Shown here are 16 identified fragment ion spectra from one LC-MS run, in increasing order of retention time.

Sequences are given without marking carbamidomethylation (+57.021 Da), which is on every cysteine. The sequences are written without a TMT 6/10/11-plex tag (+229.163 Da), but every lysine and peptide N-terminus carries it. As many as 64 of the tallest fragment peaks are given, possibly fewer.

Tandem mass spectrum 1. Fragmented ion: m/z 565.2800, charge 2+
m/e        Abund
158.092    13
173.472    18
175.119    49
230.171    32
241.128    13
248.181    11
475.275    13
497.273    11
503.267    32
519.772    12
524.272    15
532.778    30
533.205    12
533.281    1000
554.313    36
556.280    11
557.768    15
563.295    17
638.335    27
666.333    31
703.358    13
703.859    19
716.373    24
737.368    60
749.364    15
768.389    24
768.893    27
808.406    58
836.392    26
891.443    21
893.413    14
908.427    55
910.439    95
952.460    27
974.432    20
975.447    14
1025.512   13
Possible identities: {"SGEYAAM[+15.9949]R": "high"}
Mods: oxidation on M7
Molecular formula: C44[13C]4H77N12[15N]O16S
Theoretical neutral mass: 1128.5436 Da
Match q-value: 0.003
Source protein: Uncharacterized protein (CHLRE_08g362550v5, A8J4D6)
Protein's organism: Chlamydomonas reinhardtii
Observed mass: 1128.545 Da
Stretches of unproven order: S1-E3
Peaks accounted for: 158.092 is y1-NH3, 175.119 is y1, 230.171 is intact tag, 475.275 is a3, 503.267 is b3, 533.281 is prec-CH4SO 2+, 556.280 is prec-H2O 2+, 563.295 is y5-CH4SO, 638.335 is a4, 666.333 is b4, 737.368 is b5, 749.364 is y7-CH4SO, 808.406 is b6, 891.443 is b7-CH4SO

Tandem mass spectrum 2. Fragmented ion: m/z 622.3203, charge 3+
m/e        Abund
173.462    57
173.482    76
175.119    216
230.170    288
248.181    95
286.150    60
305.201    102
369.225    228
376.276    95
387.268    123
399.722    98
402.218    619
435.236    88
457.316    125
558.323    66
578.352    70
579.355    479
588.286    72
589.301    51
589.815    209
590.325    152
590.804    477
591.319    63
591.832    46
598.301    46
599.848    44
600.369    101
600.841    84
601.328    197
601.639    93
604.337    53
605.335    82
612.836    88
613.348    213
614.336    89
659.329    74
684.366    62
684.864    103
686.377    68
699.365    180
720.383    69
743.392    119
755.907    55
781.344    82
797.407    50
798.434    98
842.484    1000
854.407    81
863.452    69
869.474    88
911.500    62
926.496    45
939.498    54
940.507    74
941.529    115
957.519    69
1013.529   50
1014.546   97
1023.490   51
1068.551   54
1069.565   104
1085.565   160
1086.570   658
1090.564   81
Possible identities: {"GPSGGGGVAAAGGAAGGDPPR": "high"}
Mods: only the fixed ones
Molecular formula: C74[13C]4H126N25[15N]O27
Theoretical neutral mass: 1863.9390 Da
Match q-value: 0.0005
Source protein: Presenilin (CHLRE_02g078858v5, A0A2K3E0E4)
Protein's organism: Chlamydomonas reinhardtii
Observed mass: 1863.939 Da
Stretches of unproven order: G1-G7, G12-A15, G16-D18
Peaks accounted for: 175.119 is y1, 230.170 is intact tag, 369.225 is y3, 598.301 is y6, 699.365 is b7, 798.434 is b8, 854.407 is y10, 869.474 is b9, 940.507 is b10

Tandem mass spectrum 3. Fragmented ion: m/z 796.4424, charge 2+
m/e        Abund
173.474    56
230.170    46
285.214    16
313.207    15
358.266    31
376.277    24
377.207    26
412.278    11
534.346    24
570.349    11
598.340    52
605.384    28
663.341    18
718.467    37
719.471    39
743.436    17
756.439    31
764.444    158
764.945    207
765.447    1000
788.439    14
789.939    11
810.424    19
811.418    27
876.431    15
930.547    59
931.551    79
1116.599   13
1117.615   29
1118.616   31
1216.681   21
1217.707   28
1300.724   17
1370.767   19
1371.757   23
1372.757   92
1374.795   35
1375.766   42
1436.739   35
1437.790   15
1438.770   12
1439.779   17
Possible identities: {"M[+15.9949]VGEPDIAGTK": "high"}
Mods: oxidation on M1
Molecular formula: C63[13C]8H120N14[15N]2O22S
Theoretical neutral mass: 1590.8693 Da
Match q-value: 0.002
Source protein: Vegetative cell wall protein gp1 (GP1, Q9FPQ6)
Protein's organism: Chlamydomonas reinhardtii
Observed mass: 1590.870 Da
Stretches of unproven order: V2-E4, P5-D6, G9-T10
Peaks accounted for: 230.170 is intact tag, 358.266 is y1-H2O, 376.277 is y1, 377.207 is b1, 412.278 is b2-CH4SO, 534.346 is y3, 598.340 is b4-CH4SO, 605.384 is y4, 718.467 is y5, 764.444 is prec-CH4SO 2+, 764.945 is prec-CH4SO 2+ isotope, 810.424 is b6-CH4SO, 930.547 is y7

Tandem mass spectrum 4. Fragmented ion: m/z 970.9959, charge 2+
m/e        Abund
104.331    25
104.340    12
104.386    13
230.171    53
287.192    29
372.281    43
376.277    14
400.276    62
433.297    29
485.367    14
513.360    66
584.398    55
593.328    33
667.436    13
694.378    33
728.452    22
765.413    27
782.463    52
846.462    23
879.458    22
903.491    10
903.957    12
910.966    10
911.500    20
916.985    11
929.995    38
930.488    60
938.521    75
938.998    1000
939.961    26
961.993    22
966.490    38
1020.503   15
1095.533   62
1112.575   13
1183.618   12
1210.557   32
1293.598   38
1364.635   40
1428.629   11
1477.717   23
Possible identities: {"GILAM[+15.9949]DESNATCGK": "very high"}
Mods: oxidation on M5
Molecular formula: C74[13C]8H139N19[15N]2O28S2
Theoretical neutral mass: 1939.9749 Da
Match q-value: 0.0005
Source protein: Fructose-bisphosphate aldolase 1, chloroplastic (ALDCHL, Q42690)
Protein's organism: Chlamydomonas reinhardtii
Observed mass: 1939.977 Da
Stretches of unproven order: none
Peaks accounted for: 230.171 is intact tag, 287.192 is b1, 372.281 is a2, 376.277 is y1, 400.276 is b2, 433.297 is y2, 485.367 is a3, 513.360 is b3, 584.398 is b4, 593.328 is y3, 667.436 is b5-CH4SO, 694.378 is y4, 765.413 is y5, 782.463 is b6-CH4SO, 846.462 is b6, 879.458 is y6, 911.500 is b7-CH4SO, 938.998 is prec-CH4SO 2+, 961.993 is prec-H2O 2+, 966.490 is y7, 1095.533 is y8, 1112.575 is b9-CH4SO, 1183.618 is b10-CH4SO, 1210.557 is y9, 1293.598 is y10-CH4SO, 1364.635 is y11-CH4SO, 1428.629 is y11, 1477.717 is y12-CH4SO

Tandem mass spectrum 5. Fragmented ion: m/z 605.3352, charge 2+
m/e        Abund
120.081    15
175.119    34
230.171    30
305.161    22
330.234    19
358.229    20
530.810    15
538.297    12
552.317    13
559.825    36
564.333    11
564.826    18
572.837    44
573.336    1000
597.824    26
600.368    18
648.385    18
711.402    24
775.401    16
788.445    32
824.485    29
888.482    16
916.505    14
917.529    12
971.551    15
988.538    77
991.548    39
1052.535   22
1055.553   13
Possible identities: {"QGM[+15.9949]GVGLFR": "high"}
Mods: oxidation on M3
Molecular formula: C50[13C]4H89N14[15N]O14S
Theoretical neutral mass: 1208.6539 Da
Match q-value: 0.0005
Source protein: Small ribosomal subunit protein eS19 (CHLRE_02g106600v5, A8I403)
Protein's organism: Chlamydomonas reinhardtii
Observed mass: 1208.656 Da
Stretches of unproven order: G2-M3, G4-G6
Peaks accounted for: 120.081 is Imm-F, 175.119 is y1, 230.171 is intact tag, 305.161 is y2-NH3, 330.234 is a1, 358.229 is b1, 573.336 is prec-CH4SO 2+, 648.385 is y6, 711.402 is b6-CH4SO, 775.401 is b6, 788.445 is y8-CH4SO, 824.485 is b7-CH4SO, 888.482 is b7, 971.551 is b8-CH4SO

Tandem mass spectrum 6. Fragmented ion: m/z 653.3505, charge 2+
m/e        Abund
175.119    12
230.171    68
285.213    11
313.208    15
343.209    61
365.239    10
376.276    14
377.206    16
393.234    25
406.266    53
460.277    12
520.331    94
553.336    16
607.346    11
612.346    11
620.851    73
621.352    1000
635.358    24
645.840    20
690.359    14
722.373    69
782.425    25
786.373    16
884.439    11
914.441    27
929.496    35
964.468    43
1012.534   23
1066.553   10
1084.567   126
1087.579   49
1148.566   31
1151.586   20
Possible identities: {"M[+15.9949]FFDGSK": "high"}
Mods: oxidation on M1
Molecular formula: C54[13C]8H94N10[15N]2O16S
Theoretical neutral mass: 1304.6841 Da
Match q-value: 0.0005
Observed mass: 1304.686 Da
Stretches of unproven order: G5-S6
Peaks accounted for: 230.171 is intact tag, 376.276 is y1, 377.206 is b1, 460.277 is b2-CH4SO, 520.331 is y3, 607.346 is b3-CH4SO, 621.352 is prec-CH4SO 2+, 635.358 is y4, 722.373 is b4-CH4SO, 782.425 is y5, 786.373 is b4, 929.496 is y6

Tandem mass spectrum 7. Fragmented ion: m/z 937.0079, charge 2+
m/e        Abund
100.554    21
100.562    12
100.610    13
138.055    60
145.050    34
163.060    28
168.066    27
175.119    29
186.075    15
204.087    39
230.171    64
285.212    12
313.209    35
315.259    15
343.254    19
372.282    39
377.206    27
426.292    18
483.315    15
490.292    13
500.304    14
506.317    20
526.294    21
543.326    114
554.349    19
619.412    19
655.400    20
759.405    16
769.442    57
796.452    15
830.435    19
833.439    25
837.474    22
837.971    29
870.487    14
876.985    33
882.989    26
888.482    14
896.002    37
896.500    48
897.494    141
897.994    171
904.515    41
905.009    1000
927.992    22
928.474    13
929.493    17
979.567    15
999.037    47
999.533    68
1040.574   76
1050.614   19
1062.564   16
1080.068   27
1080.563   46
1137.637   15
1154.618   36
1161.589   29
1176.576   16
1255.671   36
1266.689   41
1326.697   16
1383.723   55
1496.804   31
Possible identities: {"M[+15.9949]IGATNPLASEPGTIR": "very high"}
Mods: oxidation on M1
Molecular formula: C77[13C]4H138N21[15N]O26S
Theoretical neutral mass: 1871.9978 Da
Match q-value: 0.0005
Observed mass: 1872.001 Da
Stretches of unproven order: P7-L8, S10-E11, P12-I15
Peaks accounted for: 175.119 is y1, 230.171 is intact tag, 377.206 is b1, 426.292 is b2-CH4SO, 483.315 is b3-CH4SO, 490.292 is b2, 526.294 is y5-NH3, 543.326 is y5, 554.349 is b4-CH4SO, 655.400 is b5-CH4SO, 759.405 is y7, 769.442 is b6-CH4SO, 830.435 is y8, 833.439 is b6, 905.009 is prec-CH4SO 2+, 1040.574 is y10, 1050.614 is b9-CH4SO, 1154.618 is y11, 1255.671 is y12, 1266.689 is b11-CH4SO, 1326.697 is y13, 1383.723 is y14, 1496.804 is y15

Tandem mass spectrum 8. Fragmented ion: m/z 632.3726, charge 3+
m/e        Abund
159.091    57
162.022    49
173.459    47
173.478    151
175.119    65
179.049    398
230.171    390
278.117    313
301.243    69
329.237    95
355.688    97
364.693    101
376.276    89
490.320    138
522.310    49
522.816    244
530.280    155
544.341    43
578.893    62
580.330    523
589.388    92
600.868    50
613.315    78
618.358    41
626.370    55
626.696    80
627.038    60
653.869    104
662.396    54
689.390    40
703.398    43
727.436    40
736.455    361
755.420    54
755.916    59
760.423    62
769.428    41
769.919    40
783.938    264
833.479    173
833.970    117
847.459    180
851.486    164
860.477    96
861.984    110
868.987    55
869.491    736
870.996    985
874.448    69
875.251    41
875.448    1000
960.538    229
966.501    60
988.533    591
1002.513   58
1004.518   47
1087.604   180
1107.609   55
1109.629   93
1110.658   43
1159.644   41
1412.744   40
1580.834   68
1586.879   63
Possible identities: {"VGWKDDFVNK": "very high"}
Mods: only the fixed ones
Molecular formula: C80[13C]12H142N17[15N]3O22
Theoretical neutral mass: 1894.0921 Da
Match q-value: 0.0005
Observed mass: 1894.096 Da
Stretches of unproven order: none
Peaks accounted for: 159.091 is Imm-W, 230.171 is intact tag, 301.243 is a1, 329.237 is b1, 376.276 is y1, 490.320 is y2, 522.816 is b5 2+, 544.341 is a3, 580.330 is b6 2+, 589.388 is y3, 626.370 is prec-H2O 3+, 626.696 is prec-NH3 3+, 653.869 is b7 2+, 662.396 is y7 2+, 703.398 is b8 2+, 736.455 is y4, 755.420 is y8 2+, 755.916 is y8 2+ isotope, 760.423 is b9 2+, 783.938 is y9 2+, 833.479 is y5-H2O, 851.486 is y5, 966.501 is y6, 1159.644 is b6

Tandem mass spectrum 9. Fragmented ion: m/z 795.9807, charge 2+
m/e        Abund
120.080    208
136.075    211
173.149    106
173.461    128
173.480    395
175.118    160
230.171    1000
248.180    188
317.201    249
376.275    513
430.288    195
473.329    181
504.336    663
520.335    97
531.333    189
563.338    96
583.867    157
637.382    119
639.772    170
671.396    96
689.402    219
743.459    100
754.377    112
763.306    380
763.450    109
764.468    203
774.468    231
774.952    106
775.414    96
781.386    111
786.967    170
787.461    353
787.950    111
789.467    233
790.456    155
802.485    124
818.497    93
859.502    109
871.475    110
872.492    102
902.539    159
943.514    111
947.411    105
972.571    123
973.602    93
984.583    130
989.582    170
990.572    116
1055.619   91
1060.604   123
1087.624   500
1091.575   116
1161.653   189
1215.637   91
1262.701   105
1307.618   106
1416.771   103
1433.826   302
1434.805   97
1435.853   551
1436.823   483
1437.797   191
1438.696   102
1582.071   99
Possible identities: {"SLTASLGLDQK": "very high"}
Mods: only the fixed ones
Molecular formula: C64[13C]8H125N15[15N]2O22
Theoretical neutral mass: 1589.9394 Da
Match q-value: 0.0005
Source protein: EF-hand domain-containing protein (CHLRE_17g718900v5, A0A2K3CQ62)
Protein's organism: Chlamydomonas reinhardtii
Observed mass: 1589.947 Da
Stretches of unproven order: L8-D9
Peaks accounted for: 230.171 is intact tag, 317.201 is b1, 376.275 is y1, 430.288 is b2, 504.336 is y2, 531.333 is b3, 671.396 is b5-H2O, 689.402 is b5, 786.967 is prec-H2O 2+, 787.461 is prec-NH3 2+, 789.467 is y5, 802.485 is b6, 859.502 is b7, 902.539 is y6, 972.571 is y7-NH3, 989.582 is y7, 1060.604 is y8, 1087.624 is b9, 1161.653 is y9

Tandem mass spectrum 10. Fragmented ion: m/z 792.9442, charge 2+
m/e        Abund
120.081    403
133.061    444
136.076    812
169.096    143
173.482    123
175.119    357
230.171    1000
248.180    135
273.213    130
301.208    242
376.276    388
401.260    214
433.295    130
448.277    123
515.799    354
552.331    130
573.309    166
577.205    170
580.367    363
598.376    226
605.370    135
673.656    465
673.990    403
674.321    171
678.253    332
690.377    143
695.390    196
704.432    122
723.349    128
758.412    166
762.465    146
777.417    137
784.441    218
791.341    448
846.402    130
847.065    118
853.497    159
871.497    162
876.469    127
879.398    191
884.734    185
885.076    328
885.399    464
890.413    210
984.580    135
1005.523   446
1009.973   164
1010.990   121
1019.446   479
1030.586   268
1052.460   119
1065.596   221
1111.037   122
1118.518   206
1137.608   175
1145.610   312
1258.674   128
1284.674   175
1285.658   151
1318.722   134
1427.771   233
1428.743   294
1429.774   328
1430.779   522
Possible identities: {"AFGGQSLDFGK": "very high"}
Mods: only the fixed ones
Molecular formula: C67[13C]8H115N15[15N]2O20
Theoretical neutral mass: 1583.8713 Da
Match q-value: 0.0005
Source protein: Succinate dehydrogenase [ubiquinone] flavoprotein subunit, mitochondrial (CHLRE_14g619133v5, A8HP06)
Protein's organism: Chlamydomonas reinhardtii
Observed mass: 1583.874 Da
Stretches of unproven order: G3-Q5
Peaks accounted for: 120.081 is Imm-F, 230.171 is intact tag, 273.213 is a1, 301.208 is b1, 376.276 is y1, 433.295 is y2, 448.277 is b2, 580.367 is y3, 690.377 is b5, 695.390 is y4, 777.417 is b6, 784.441 is prec-NH3 2+, 1005.523 is b8, 1137.608 is y9, 1284.674 is y10

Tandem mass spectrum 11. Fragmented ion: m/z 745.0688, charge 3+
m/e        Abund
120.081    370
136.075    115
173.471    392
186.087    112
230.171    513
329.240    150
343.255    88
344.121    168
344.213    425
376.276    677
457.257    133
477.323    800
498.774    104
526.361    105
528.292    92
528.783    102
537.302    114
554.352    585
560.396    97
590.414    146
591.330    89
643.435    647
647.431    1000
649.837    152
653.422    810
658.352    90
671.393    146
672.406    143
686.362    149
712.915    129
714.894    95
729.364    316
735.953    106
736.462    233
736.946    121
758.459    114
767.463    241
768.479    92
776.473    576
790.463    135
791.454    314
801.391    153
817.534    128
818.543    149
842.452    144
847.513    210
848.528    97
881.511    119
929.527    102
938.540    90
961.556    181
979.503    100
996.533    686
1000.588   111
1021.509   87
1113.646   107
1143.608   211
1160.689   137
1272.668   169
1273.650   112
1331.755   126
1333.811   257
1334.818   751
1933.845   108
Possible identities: {"NPLVNNDFENAEGLTK": "very high"}
Mods: only the fixed ones
Molecular formula: C92[13C]8H159N23[15N]2O32
Theoretical neutral mass: 2232.1792 Da
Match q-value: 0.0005
Source protein: Small ribosomal subunit protein uS3c (rps3, Q08365)
Protein's organism: Chlamydomonas reinhardtii
Observed mass: 2232.185 Da
Stretches of unproven order: P2-L3
Peaks accounted for: 120.081 is Imm-F, 186.087 is internal NA, 230.171 is intact tag, 344.121 is internal NND, 344.213 is b1, 376.276 is y1, 477.323 is y2, 526.361 is a3, 554.352 is b3, 590.414 is y3, 647.431 is y4, 653.422 is b4, 758.459 is y5-H2O, 767.463 is b5, 776.473 is y5, 847.513 is y6, 881.511 is b6, 961.556 is y7, 979.503 is b7-NH3, 996.533 is b7, 1143.608 is b8

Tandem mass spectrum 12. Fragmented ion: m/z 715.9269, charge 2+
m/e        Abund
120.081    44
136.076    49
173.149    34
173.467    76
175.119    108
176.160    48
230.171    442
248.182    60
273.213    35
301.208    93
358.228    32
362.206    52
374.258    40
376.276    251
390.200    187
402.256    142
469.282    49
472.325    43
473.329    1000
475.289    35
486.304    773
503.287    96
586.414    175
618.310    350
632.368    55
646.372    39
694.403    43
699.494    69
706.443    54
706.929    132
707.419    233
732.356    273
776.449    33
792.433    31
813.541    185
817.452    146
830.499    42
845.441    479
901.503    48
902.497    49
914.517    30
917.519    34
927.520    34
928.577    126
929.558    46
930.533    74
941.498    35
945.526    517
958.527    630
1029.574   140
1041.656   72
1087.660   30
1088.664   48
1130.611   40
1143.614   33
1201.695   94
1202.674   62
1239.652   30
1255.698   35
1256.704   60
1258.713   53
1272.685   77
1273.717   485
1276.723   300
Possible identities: {"CIDNLLPK": "very high"}
Mods: only the fixed ones
Molecular formula: C58[13C]8H113N13[15N]2O17S
Theoretical neutral mass: 1429.8369 Da
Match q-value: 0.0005
Observed mass: 1429.839 Da
Stretches of unproven order: none
Peaks accounted for: 230.171 is intact tag, 362.206 is a1, 376.276 is y1, 390.200 is b1, 473.329 is y2, 475.289 is a2, 503.287 is b2, 586.414 is y3, 618.310 is b3, 699.494 is y4, 706.929 is prec-H2O 2+, 707.419 is prec-NH3 2+, 732.356 is b4, 813.541 is y5, 845.441 is b5, 928.577 is y6, 930.533 is a6, 941.498 is b6-NH3, 958.527 is b6, 1041.656 is y7
Likely interfering peptide: ATPFALDPTIR (2+), giving 175.119 is y1, 402.256 is b2, 486.304 is y4, 830.499 is b6, 945.526 is b7, 1029.574 is y9, 1256.704 is b10

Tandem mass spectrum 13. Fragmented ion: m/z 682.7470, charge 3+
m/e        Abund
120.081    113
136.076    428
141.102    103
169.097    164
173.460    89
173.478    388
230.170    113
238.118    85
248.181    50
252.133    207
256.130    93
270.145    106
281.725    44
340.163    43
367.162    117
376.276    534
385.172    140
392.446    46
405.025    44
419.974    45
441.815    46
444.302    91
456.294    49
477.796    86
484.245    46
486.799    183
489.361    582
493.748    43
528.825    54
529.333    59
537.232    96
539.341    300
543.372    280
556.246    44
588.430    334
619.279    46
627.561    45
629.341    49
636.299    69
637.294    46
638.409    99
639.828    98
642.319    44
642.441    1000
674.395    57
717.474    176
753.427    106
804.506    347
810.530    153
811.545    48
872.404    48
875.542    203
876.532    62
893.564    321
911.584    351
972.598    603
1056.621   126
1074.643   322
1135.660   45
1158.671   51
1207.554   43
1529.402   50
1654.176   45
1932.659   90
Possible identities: {"ITVVPATYPASEVLK": "very high"}
Mods: only the fixed ones
Molecular formula: C90[13C]8H162N18[15N]2O26
Theoretical neutral mass: 2045.2178 Da
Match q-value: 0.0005
Source protein: Carbamoyl phosphate synthase arginine-specific small chain (CHLRE_06g308500v5, A8IMN5)
Protein's organism: Chlamydomonas reinhardtii
Observed mass: 2045.219 Da
Stretches of unproven order: I1-T2, P5-A6
Peaks accounted for: 136.076 is Imm-Y, 141.102 is internal PA-CO, 169.097 is internal PA, 230.170 is intact tag, 238.118 is internal PAS-H2O, 252.133 is internal PAT-H2O, 256.130 is internal PAS, 270.145 is internal PAT, 376.276 is y1, 385.172 is internal PASE, 444.302 is b2, 477.796 is y7-H2O 2+, 484.245 is internal PASEV, 486.799 is y7 2+, 489.361 is y2, 543.372 is b3, 588.430 is y3, 642.441 is b4, 717.474 is y4, 804.506 is y5, 810.530 is b6, 875.542 is y6, 893.564 is b7-H2O, 911.584 is b7, 972.598 is y7, 1074.643 is b8, 1135.660 is y8

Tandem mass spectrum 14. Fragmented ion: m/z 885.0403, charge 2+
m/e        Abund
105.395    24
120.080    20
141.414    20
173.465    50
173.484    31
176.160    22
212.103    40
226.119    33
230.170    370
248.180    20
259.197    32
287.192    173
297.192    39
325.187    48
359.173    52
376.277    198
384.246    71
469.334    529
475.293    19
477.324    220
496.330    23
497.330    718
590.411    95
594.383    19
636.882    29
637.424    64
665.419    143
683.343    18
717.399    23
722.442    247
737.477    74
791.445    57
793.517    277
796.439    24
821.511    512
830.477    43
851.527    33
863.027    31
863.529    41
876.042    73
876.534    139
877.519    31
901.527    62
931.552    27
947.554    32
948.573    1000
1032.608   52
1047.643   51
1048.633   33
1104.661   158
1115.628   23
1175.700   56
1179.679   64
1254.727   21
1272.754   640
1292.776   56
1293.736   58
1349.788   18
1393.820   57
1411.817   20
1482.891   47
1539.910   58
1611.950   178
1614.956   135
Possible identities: {"GPIPAGVPNFLTK": "very high"}
Mods: only the fixed ones
Molecular formula: C78[13C]8H139N17[15N]2O20
Theoretical neutral mass: 1768.0653 Da
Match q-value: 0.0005
Source protein: FAS1 domain-containing protein (CHLRE_09g393450v5, A0A2K3DDB9)
Protein's organism: Chlamydomonas reinhardtii
Observed mass: 1768.066 Da
Stretches of unproven order: none
Peaks accounted for: 120.080 is Imm-F, 212.103 is internal PN, 226.119 is internal PAG, 230.170 is intact tag, 259.197 is a1, 287.192 is b1, 325.187 is internal PAGV, 359.173 is internal PNF, 376.277 is y1, 384.246 is b2, 469.334 is a3, 477.324 is y2, 497.330 is b3, 590.411 is y3, 594.383 is b4, 636.882 is y10 2+, 637.424 is a5, 665.419 is b5, 722.442 is b6, 737.477 is y4, 793.517 is a7, 821.511 is b7, 851.527 is y5, 876.042 is prec-H2O 2+, 876.534 is prec-NH3 2+, 931.552 is y6-NH3, 948.573 is y6, 1032.608 is b9, 1047.643 is y7, 1104.661 is y8, 1175.700 is y9, 1179.679 is b10, 1272.754 is y10, 1393.820 is b12, 1482.891 is y12

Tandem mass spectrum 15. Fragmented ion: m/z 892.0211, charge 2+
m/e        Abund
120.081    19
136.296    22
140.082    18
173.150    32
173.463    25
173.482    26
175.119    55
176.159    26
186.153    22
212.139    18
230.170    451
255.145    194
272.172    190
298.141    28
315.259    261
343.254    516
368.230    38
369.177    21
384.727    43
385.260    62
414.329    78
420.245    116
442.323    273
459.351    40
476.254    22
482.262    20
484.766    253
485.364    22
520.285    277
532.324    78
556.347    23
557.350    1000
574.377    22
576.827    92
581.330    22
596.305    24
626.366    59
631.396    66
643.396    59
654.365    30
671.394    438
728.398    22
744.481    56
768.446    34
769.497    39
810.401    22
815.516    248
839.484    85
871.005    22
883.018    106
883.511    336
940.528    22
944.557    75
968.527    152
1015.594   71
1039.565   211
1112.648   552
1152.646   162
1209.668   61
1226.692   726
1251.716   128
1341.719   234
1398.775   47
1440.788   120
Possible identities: {"LVDNPAEALVFLPR": "very high"}
Mods: only the fixed ones
Molecular formula: C80[13C]4H136N19[15N]O22
Theoretical neutral mass: 1782.0243 Da
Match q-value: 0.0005
Source protein: Elongation factor 3 (CHLRE_04g222700v5, A8ISZ1)
Protein's organism: Chlamydomonas reinhardtii
Observed mass: 1782.028 Da
Stretches of unproven order: none
Peaks accounted for: 120.081 is Imm-F, 175.119 is y1, 230.170 is intact tag, 255.145 is y2-NH3, 272.172 is y2, 298.141 is internal PAE, 315.259 is a1, 343.254 is b1, 368.230 is y3-NH3, 369.177 is internal PAEA, 385.260 is y3, 414.329 is a2, 442.323 is b2, 482.262 is internal PAEAL, 532.324 is y4, 557.350 is b3, 581.330 is internal PAEALV, 631.396 is y5, 643.396 is a4, 654.365 is b4-NH3, 671.394 is b4, 744.481 is y6, 768.446 is b5, 815.516 is y7, 839.484 is b6, 883.018 is prec-H2O 2+, 883.511 is prec-NH3 2+, 940.528 is a7, 944.557 is y8, 968.527 is b7, 1015.594 is y9, 1039.565 is b8, 1112.648 is y10, 1152.646 is b9, 1209.668 is y11-NH3, 1226.692 is y11, 1251.716 is b10, 1341.719 is y12, 1398.775 is b11, 1440.788 is y13

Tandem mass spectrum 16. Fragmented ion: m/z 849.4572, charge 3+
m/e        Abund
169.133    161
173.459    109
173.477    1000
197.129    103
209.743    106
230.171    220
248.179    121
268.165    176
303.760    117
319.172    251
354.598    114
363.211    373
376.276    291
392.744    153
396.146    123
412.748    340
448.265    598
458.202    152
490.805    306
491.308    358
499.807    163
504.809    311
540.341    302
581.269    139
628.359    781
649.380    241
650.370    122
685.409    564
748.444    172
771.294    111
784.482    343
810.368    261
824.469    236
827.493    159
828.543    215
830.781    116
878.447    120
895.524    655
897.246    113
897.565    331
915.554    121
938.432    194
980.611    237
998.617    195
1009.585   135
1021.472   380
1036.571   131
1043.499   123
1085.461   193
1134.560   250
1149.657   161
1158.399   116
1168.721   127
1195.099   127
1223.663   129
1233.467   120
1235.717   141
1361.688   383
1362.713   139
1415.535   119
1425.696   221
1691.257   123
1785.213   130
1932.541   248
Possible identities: {"AAAGGAPVALLGGLIM[+15.9949]QGATFDGSR": "high"}
Mods: oxidation on M16
Molecular formula: C108[13C]4H185N30[15N]O34S
Theoretical neutral mass: 2545.3525 Da
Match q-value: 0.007
Observed mass: 2545.350 Da
Stretches of unproven order: A1-A6, P7-V8, G18-T20, F21-D22, G23-R25
Peaks accounted for: 230.171 is intact tag, 268.165 is internal APV, 319.172 is y3, 581.269 is y5, 628.359 is b6, 810.368 is y8, 824.469 is b8, 895.524 is b9, 938.432 is y9, 1021.472 is y10-CH4SO, 1085.461 is y10, 1235.717 is b13, 1425.696 is y14

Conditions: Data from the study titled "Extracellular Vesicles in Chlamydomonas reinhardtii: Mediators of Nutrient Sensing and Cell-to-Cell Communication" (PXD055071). The analysed material came from Chlamydomonas reinhardtii. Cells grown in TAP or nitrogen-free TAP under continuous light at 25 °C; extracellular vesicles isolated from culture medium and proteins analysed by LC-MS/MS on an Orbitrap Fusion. Recorded for this sample: material: extracellular vesicles from culture medium. The peptides come from proteins digested with trypsin. How were the spectra acquired? On Orbitrap Fusion, using HCD.